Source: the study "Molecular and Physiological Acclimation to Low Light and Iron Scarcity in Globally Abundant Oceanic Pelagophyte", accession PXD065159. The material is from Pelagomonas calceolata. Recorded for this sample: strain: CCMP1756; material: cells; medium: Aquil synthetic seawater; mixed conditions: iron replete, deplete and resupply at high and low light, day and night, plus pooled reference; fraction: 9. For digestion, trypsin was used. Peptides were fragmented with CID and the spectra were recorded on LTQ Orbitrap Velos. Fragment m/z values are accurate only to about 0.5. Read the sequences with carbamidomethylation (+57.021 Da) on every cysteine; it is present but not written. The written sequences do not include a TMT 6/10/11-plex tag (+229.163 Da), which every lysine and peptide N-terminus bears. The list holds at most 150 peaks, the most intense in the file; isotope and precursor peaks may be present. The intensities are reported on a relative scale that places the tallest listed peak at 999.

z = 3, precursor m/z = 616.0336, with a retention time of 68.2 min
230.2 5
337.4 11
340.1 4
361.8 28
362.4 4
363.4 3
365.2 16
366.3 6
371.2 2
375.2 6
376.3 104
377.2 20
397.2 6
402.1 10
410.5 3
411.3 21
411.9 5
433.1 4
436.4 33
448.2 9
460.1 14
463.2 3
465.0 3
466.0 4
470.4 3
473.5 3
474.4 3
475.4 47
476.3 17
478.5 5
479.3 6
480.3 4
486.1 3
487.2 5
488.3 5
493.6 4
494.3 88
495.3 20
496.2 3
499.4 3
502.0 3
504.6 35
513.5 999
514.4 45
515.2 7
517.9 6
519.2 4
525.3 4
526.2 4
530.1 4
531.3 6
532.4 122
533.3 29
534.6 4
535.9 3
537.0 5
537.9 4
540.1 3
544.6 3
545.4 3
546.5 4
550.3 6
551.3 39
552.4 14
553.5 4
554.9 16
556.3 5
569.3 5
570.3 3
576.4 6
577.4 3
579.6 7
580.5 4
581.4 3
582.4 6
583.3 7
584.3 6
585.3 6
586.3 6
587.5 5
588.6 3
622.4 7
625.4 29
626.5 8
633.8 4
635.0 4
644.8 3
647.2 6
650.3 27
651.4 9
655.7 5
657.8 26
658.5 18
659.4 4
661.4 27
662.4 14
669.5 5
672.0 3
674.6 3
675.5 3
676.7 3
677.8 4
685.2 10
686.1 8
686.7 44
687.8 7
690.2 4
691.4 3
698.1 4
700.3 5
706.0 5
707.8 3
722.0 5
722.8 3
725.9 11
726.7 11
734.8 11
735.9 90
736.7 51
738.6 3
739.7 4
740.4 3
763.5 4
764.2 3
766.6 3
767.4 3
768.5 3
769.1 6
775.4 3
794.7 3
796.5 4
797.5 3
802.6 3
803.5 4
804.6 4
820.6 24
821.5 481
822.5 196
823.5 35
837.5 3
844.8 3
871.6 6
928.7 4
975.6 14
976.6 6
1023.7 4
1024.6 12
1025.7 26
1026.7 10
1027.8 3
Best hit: FTFPVPGPLEGVK
Confidence: 99%
PTMs: only the fixed ones | Chemical formula: C84[13C]8H142N16[15N]2O21 | Monoisotopic mass: 1845.0806 Da | Matched intensity: 65% | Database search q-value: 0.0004 | Protein: ABC transporter domain-containing protein (PECAL_6P13960, A0A8J2X444) | Location: 339-351 | Species: Pelagomonas calceolata | Order not fixed by the main ion series: F1-F3, P4-V5, P6-G7, P8-L9
Identified fragments: {"376.3": "y1", "411.3": "b5^2+", "436.4": "y6^2+", "475.4": "y2", "476.3": "y2 isotope", "513.5": "y8^2+", "532.4": "y3", "533.3": "y3 isotope", "625.4": "b3", "626.5": "b3 isotope", "657.8": "b10^2+", "661.4": "y4", "662.4": "y4 isotope", "821.5": "b5", "822.5": "b5 isotope", "1025.7": "y8", "1026.7": "y8 isotope"}